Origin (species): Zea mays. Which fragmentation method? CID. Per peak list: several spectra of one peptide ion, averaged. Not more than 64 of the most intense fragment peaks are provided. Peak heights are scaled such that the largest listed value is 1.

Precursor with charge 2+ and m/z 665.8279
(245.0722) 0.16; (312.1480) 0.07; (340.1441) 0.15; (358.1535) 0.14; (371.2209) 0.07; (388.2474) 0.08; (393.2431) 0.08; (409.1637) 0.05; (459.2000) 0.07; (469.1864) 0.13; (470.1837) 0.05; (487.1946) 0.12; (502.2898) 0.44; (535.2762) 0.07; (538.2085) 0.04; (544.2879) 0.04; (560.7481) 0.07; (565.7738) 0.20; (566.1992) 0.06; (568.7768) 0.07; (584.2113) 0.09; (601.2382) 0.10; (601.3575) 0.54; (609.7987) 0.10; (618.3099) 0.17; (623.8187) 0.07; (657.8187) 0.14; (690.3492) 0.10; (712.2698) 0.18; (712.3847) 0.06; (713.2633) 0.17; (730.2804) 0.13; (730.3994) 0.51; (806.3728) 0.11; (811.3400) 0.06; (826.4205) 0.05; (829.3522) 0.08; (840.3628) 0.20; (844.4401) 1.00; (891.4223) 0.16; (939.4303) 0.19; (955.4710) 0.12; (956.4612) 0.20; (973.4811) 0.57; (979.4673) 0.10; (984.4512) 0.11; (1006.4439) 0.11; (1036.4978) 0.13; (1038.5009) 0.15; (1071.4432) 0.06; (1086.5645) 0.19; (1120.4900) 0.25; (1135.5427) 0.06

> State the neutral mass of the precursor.
The m/z less the proton mass (1.00728), all multiplied by 2, is 1329.641 Da.

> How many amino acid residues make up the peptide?
11 residues.

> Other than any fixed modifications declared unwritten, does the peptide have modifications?
No.

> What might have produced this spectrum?
EDLENEVNQIK [99%]

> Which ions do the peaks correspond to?
y3 +QIK at 388.2474 | y4 +N at 502.2898 | y5 +V at 601.3575 | y6 +E at 730.3994 | y7 +N at 844.4401 | y8 +E at 973.4811 | y9 +L at 1086.5645 | b2 +ED at 245.0722 | b3 +L at 358.1535 | b4 +E at 487.1946 | b5 +N at 601.2382 | b6 +E at 730.2804 | b7 +V at 829.3522 | b9 +NQ at 1071.4432 | y3-17 at 371.2209 | y6-18 at 712.3847 | y7-18 at 826.4205 | y8-18 at 955.4710 | y8-17 at 956.4612 | y9-17^2 at 535.2762 | b3-18 at 340.1441 | b4-18 at 469.1864 | b5-17 at 584.2113 | b6-18 at 712.2698 | b7-18 at 811.3400 | a4 at 459.2000 | b4-18+i at 470.1837 | b6-18+i at 713.2633